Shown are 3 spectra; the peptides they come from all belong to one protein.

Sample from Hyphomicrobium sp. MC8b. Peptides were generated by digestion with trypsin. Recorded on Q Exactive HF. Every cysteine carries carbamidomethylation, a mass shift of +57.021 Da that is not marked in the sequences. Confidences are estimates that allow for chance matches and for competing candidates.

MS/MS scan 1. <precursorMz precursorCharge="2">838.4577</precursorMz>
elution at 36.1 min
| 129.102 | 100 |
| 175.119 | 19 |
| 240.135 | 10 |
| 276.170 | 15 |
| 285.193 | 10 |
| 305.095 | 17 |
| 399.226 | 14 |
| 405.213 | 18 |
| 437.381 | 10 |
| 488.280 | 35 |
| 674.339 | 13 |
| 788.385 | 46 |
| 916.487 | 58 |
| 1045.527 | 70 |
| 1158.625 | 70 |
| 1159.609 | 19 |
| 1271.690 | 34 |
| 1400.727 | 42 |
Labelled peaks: 1045.53: y9; 1158.63: y10; 916.49: y8; 788.39: y7; 1400.73: y12; 488.28: y4; 1271.69: y11; 175.12: y1; 405.21: b3; 276.17: b2; 674.34: y6
Peptide matches:
- FKELLEKNADEIAR (very strong, 99%)

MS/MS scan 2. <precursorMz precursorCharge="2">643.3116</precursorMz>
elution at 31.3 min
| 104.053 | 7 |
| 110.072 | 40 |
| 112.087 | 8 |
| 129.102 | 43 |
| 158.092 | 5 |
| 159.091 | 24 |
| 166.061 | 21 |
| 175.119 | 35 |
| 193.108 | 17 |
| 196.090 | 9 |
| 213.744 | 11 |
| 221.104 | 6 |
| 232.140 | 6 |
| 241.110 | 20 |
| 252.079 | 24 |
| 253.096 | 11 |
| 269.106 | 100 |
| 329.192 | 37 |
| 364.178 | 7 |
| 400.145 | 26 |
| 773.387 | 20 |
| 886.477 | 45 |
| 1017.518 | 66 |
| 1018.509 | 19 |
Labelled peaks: 269.11: b2; 1017.52: y9; 886.48: y8; 110.07: Imm-H; 175.12: y1; 400.15: b3; 773.39: y7; 241.11: a2; 112.09: Imm-R-NH3; 104.05: Imm-M; 232.14: y2; 158.09: y1-NH3
Peptide matches:
- MHMIENAINGR (very strong, 99%)

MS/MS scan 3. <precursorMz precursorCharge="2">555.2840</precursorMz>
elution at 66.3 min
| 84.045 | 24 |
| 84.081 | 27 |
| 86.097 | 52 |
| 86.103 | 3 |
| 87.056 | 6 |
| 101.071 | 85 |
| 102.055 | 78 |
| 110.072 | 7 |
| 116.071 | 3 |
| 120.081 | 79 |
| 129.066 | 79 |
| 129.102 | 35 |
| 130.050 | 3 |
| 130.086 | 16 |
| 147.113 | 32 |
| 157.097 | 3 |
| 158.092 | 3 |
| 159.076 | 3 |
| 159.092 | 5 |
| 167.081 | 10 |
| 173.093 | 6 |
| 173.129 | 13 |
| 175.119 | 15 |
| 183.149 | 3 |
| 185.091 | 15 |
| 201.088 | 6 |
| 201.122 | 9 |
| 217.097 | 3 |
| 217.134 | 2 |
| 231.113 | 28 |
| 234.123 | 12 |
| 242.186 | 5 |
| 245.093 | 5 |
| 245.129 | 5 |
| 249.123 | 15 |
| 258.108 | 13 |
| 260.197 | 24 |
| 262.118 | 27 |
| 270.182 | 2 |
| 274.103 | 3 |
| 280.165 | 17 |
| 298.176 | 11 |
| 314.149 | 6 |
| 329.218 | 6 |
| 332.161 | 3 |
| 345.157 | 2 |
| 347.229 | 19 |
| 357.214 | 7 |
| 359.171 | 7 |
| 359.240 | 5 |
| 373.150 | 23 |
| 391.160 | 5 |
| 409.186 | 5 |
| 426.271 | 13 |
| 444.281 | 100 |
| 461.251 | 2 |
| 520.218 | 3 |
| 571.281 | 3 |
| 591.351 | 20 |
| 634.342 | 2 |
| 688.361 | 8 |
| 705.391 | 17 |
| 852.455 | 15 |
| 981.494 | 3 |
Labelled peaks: 444.28: y4; 101.07: a2; 129.07: b2; 120.08: Imm-F; 102.06: Imm-E; 86.10: Imm-L/I; 129.10: y1-H2O; 147.11: y1; 84.08: Imm-K-NH3; 262.12: internal FN; 84.05: Imm-E-H2O; 260.20: y2; 373.15: internal EFN-H2O; 591.35: y5; 347.23: y3; 280.17: internal PSL-H2O; 705.39: y6; 130.09: y1-NH3; 185.09: internal PS; 852.46: y7; 258.11: b3; 173.13: internal SL-CO; 426.27: y4-H2O; 234.12: internal FN-CO; 298.18: internal PSL; 167.08: internal PS-H2O; 201.12: internal SL; 688.36: y6-NH3; 359.17: internal NFP; 87.06: Imm-N; 173.09: internal AE-CO; 329.22: y3-H2O; 201.09: internal AE; 314.15: internal FPS-H2O; 409.19: internal FNF; 242.19: y2-H2O; 245.13: internal FP; 391.16: internal EFN; 332.16: internal FPS; 157.10: internal PS-CO; 217.13: internal FP-CO
Peptide matches:
- GAEFNFPSLK (very strong, 99%)

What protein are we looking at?
methylmalonate-semialdehyde dehydrogenase (CoA acylating) (SAMN04488557_1916, A0A1I7NF76, Hyphomicrobium facile).

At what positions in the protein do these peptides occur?
MHMIENAINGR (1-11), FKELLEKNADEIAR (72-85), GAEFNFPSLK (489-498).

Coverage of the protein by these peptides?
7%, that is 35 of 498 residues.